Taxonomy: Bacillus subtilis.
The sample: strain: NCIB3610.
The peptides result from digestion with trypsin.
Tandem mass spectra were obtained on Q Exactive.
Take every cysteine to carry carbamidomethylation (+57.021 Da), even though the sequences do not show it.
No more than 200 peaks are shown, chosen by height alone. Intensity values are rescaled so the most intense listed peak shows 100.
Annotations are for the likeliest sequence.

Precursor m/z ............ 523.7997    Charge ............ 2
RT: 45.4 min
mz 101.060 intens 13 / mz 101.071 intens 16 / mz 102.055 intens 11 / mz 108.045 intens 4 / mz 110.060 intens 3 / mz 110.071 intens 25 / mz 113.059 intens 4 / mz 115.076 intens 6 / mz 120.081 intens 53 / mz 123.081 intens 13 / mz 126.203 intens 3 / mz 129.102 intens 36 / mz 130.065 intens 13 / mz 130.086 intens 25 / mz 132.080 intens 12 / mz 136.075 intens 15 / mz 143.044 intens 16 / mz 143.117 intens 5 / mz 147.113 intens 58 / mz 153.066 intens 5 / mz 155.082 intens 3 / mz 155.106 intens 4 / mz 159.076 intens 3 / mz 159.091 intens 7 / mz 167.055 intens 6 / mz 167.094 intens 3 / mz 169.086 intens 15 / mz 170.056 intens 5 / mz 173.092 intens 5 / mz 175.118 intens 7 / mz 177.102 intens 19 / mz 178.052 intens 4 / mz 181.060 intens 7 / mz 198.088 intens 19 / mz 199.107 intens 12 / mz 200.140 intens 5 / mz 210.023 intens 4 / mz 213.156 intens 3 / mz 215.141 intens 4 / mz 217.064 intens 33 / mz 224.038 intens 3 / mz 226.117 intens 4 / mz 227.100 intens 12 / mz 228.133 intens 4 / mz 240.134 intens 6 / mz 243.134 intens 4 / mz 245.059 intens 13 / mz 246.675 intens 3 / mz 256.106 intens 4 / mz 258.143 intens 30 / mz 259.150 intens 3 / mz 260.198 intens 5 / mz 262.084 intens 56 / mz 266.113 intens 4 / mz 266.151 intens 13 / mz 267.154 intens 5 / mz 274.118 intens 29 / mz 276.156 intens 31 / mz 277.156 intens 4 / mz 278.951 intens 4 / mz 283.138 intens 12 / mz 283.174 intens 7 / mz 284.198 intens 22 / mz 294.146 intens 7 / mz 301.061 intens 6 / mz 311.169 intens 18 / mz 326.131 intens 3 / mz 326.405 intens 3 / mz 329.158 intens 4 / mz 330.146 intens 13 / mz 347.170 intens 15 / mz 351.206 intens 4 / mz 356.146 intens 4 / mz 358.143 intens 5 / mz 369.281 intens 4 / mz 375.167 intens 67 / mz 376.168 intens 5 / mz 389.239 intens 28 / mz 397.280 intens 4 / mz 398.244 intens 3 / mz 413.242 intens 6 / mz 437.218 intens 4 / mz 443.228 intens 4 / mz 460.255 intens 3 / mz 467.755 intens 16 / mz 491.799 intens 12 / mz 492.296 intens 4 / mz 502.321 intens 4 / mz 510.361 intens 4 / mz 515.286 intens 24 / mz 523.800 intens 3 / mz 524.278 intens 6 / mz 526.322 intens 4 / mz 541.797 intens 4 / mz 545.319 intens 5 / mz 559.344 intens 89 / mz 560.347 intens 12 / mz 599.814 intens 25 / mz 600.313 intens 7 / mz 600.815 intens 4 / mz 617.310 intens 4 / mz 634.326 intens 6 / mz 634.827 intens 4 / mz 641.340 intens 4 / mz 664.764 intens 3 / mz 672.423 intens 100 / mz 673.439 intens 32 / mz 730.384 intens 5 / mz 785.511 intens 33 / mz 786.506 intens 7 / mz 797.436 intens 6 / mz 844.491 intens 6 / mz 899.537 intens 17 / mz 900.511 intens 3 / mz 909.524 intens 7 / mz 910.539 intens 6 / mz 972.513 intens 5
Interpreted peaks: 147.11 -> y1 +K | 276.16 -> y2 +E | 389.24 -> y3 +I | 502.32 -> y4 +L | 559.34 -> y5 +G | 672.42 -> y6 +L | 785.51 -> y7 +I | 899.54 -> y8 +N | 262.08 -> b2 +M[Oxidation]N | 375.17 -> b3 +I | 129.10 -> y1-H2O | 130.09 -> y1-NH3 | 258.14 -> y2-H2O | 198.09 -> b2-CH4SO | 245.06 -> b2-NH3 | 311.17 -> b3-CH4SO | 358.14 -> b3-NH3 | 641.34 -> b6-NH3 | 347.17 -> a3 | 491.80 -> parent-CH4SO²⁺ | 515.29 -> parent-NH3²⁺ | 523.80 -> parent²⁺ | 200.14 -> internal NI-CO | 228.13 -> internal NI | 243.13 -> internal IE | 284.20 -> internal ILG | 397.28 -> internal ILGL | 413.24 -> internal GLIE | 102.06 -> immonium E | 376.17 -> b3 M+1 | 492.30 -> parent-CH4SO²⁺ M+1 | 560.35 -> y5 M+1
Suggested sequence: M[Oxidation]NILGLIEK
P(correct): 0.99
Also possible: -
Modified residues: oxidation on M1
Chemical formula: C46H83N11O14S
Monoisotopic mass: 1045.5842 Da
Mass error: +0.6 ppm
Matched intensity: 52%
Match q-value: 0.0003
Organism: Bacillus subtilis
Observed mass: 1045.585 Da
Order not fixed by the main ion series: none